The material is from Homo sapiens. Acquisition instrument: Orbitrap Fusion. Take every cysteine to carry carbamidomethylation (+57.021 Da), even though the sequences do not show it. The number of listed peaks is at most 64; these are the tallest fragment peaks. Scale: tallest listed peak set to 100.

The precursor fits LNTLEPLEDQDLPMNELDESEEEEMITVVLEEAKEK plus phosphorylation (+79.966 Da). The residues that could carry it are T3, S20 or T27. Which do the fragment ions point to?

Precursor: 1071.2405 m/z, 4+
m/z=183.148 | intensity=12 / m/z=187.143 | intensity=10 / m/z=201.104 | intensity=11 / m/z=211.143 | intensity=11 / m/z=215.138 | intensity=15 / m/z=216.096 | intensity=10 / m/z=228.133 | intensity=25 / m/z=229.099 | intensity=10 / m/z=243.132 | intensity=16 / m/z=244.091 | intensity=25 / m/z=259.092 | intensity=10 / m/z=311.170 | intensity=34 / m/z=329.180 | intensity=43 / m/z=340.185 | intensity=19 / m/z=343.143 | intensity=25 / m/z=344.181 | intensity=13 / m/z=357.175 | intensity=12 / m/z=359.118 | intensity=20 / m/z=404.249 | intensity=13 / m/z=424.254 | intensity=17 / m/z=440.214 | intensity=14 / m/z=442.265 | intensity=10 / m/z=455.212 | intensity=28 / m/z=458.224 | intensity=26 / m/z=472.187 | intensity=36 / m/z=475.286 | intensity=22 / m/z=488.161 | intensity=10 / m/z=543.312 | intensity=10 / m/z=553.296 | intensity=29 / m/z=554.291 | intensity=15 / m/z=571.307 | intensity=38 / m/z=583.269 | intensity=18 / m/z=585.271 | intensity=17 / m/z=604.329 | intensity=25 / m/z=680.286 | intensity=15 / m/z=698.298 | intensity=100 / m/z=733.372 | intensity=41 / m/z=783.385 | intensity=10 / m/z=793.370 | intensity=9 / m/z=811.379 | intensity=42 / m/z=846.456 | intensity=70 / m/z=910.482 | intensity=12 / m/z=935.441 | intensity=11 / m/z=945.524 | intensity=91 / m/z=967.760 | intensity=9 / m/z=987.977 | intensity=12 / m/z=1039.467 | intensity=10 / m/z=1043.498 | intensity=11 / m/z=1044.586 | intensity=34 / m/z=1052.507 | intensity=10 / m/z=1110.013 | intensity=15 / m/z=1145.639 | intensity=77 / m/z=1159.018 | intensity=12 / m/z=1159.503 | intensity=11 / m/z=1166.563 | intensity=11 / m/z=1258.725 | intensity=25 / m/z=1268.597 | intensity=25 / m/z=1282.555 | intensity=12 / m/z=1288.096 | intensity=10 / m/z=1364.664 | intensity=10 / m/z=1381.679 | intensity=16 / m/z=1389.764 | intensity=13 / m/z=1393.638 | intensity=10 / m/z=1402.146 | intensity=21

Localized to S20: LNTLEPLEDQDLPMNELDES[Phospho]EEEEMITVVLEEAKEK. Checked against y(10) at 1145.639, y(11) at 1258.725 and y(12) at 1389.764: S20 fits, no fit for T27. Checked against b(3) at 329.180, b(5) at 571.307 and b(11) at 1268.597: S20 fits, no fit for T3.

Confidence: 0.99
Peak annotations: internal-PL-CO 183.15, internal-TL-CO 187.14, internal-PM-CO 201.10, internal-PL 211.14, internal-TL 215.14, internal-NT 216.10, b(2) 228.13, internal-PM 229.10, internal-LE 243.13, internal-DQ 244.09, internal-EE 259.09, b(3)-H2O 311.17, b(3) 329.18, internal-LEP 340.19, internal-PMN 343.14, internal-TLE 344.18, internal-QDL 357.18, internal-DQD 359.12, y(3) 404.25, b(4)-H2O 424.25, b(4) 442.27, internal-PLED 455.21, internal-NTLE 458.22, internal-PMNE 472.19, y(4) 475.29, internal-EDQD 488.16, a(5) 543.31, b(5)-H2O 553.30, b(5)-H2O M+1 554.29, b(5) 571.31, internal-PLEDQ 583.27, internal-PMNEL 585.27, y(5) 604.33, internal-PLEDQD 698.30, y(6) 733.37, y(7) 846.46, b(8) 910.48, y(8) 945.52, y(24)^3+ 967.76, y(17)-H3PO4^2+ 987.98, y(9) 1044.59, y(18)-H3PO4^2+ 1052.51, y(19)-H3PO4^2+ 1110.01, y(10) 1145.64, y(20)-H3PO4^2+ 1166.56, y(11) 1258.73, b(11) 1268.60, y(22)-H3PO4^2+ 1288.10, b(12)-NH3 1364.66, b(12) 1381.68, y(12) 1389.76, y(24)-H3PO4^2+ 1402.15